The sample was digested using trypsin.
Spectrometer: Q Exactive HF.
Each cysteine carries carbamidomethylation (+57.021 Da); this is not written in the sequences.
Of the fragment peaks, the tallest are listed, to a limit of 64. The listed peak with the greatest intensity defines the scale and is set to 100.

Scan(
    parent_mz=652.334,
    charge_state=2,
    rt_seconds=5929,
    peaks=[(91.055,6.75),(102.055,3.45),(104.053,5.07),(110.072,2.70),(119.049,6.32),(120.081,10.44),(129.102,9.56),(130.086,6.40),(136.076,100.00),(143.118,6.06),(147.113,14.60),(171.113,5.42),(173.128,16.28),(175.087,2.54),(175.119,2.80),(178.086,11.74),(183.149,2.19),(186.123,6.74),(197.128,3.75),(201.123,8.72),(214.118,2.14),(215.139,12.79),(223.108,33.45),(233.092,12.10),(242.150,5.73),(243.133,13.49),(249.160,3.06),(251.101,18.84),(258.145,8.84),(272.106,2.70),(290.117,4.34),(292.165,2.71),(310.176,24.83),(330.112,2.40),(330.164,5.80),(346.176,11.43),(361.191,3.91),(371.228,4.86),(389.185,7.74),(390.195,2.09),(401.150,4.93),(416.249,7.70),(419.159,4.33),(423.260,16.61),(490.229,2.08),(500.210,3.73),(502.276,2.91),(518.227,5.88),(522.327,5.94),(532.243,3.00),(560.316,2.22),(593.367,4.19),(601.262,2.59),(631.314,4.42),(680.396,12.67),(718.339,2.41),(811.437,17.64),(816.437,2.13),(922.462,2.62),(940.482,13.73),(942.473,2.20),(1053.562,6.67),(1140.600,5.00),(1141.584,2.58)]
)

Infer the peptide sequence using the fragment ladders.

The 2+ precursor ion, m/z 652.334, has neutral mass 1302.653 Da.

Stepping through the y ions from the C-terminus, beginning from water plus a proton (19.018):
y1 147.113: +128.095 = K
y2 310.176: +163.063 = Y
y3 423.260: +113.084 = L/I
y4 522.327: +99.067 = V
y5 593.367: +71.040 = A
y6 680.396: +87.029 = S
y7 811.437: +131.041 = M
y8 940.482: +129.045 = E
y9 1053.562: +113.080 = L/I
y10 1140.600: +87.038 = S
Delta mass, final y ion to intact peptide (MH+): 163.06 = Y

The peptide YSLEMSAVIYK is the match, with a theoretical mass of 1302.653 Da. Telling L from I takes more than these masses.

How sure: confident, 99%
Interpreted peaks: 102.06 (E immonium); 104.05 (M immonium); 129.10 (y1-H2O); 130.09 (y1-NH3); 136.08 (Y immonium); 143.12 (int. AV-CO); 147.11 (y1); 171.11 (int. AV); 173.13 (int. SL-CO); 201.12 (int. SL); 215.14 (int. LE-CO); 223.11 (a2); 233.09 (b2-H2O); 243.13 (int. LE); 251.10 (b2); 258.15 (int. SAV); 272.11 (int. MSA-H2O); 290.12 (int. MSA); 292.17 (y2-H2O); 310.18 (y2); 330.16 (int. SLE); 346.18 (b3-H2O); 371.23 (int. SAVI); 389.19 (int. MSAV); 419.16 (int. EMSA); 423.26 (y3); 522.33 (y4); 593.37 (y5); 680.40 (y6); 811.44 (y7); 922.46 (y8-H2O); 940.48 (y8); 1053.56 (y9); 1140.60 (y10)